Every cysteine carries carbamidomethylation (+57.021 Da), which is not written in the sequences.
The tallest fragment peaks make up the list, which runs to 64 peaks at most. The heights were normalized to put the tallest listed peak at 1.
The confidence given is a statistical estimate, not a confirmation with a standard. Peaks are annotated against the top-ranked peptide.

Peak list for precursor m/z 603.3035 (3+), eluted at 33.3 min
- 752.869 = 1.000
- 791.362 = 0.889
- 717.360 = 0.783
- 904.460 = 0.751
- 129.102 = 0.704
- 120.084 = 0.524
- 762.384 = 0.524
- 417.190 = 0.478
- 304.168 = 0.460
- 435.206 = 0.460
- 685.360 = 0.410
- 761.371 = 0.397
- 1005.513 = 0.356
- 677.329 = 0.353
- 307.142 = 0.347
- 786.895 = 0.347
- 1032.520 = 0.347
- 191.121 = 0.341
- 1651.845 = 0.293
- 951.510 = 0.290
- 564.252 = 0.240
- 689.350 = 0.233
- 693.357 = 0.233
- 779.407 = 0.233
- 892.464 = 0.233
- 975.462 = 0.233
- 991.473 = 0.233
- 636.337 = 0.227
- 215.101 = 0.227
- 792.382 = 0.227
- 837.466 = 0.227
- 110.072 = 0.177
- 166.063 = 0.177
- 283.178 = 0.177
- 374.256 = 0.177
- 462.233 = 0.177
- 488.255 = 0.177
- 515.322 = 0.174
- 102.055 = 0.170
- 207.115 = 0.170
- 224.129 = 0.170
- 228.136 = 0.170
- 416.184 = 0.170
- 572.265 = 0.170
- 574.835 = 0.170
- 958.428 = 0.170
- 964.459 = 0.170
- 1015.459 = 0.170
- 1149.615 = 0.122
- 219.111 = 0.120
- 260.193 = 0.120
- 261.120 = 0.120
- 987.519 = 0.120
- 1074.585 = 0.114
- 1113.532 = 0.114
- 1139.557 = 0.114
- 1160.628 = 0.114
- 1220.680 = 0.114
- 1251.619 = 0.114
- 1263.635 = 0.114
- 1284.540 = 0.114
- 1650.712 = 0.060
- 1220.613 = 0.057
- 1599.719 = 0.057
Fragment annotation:
- imm(E), 102.055
- imm(F), 120.084
- a2, 129.102
- b3, 304.168
- y2, 307.142
- y3, 435.206
- y4, 564.252
- y10-18^2, 636.337
- y5, 677.329
- y12^2, 717.360
- y13^2, 752.869
- y6, 791.362
- b9, 904.460
- y8, 1032.520
- y9, 1160.628
- y14, 1651.845
Match: GVFAGSEKQLNLEQCK (99%)
Chemical formula: C77H126N22O26S
Error: -2.6 ppm
Explained intensity: 44%
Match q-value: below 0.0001
Order not shown by the fragments: G1-V2, G5-E7, C15-K16

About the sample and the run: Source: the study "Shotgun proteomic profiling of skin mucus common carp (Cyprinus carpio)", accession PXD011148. Organism of origin: Cyprinus carpio. Experimental condition: material: skin mucus; treatment: non-exposed control; group: non-exposed control. Proteins were cut into peptides with trypsin. MS instrument: TripleTOF 5600.